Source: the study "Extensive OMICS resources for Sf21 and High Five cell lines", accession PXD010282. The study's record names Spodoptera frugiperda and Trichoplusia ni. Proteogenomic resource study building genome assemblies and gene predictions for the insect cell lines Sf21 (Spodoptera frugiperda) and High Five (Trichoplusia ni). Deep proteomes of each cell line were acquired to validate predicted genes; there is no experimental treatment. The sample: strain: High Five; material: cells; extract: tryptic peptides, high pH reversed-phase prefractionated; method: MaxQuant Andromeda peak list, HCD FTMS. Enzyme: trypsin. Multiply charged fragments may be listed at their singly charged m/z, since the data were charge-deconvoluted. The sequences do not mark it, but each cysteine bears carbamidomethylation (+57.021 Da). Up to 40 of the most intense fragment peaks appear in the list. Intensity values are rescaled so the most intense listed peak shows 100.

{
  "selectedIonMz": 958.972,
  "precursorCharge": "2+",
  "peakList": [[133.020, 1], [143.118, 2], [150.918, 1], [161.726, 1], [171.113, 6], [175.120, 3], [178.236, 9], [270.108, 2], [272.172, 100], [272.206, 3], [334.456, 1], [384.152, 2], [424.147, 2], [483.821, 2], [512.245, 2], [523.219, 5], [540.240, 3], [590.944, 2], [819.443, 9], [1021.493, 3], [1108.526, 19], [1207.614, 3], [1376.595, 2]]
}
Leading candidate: AVVGPDGNVSSN(deam)YGVIDPR
Estimated probability: 90%
PTMs: deamidation on N12; Calculated mass: 1915.9276 Da; Intensity explained: 81%; Backbone bonds with an ion: 7 of 18; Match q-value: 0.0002; From protein: Protein 4.1 homolog isoform X1 (LOC113494423, A0A7E5VJS5); Location: 799-817; Species: Trichoplusia ni; Order not fixed by the main ion series: A1-V2, V3-N8, S11-N12, Y13-D17
Peak labels:
y2 272.172
y10 1108.526
y7 819.443
b2 171.113
y1 175.120
y9 1021.493
y11 1207.614
GPD internal 270.108
a2 143.118
PDGN internal 384.152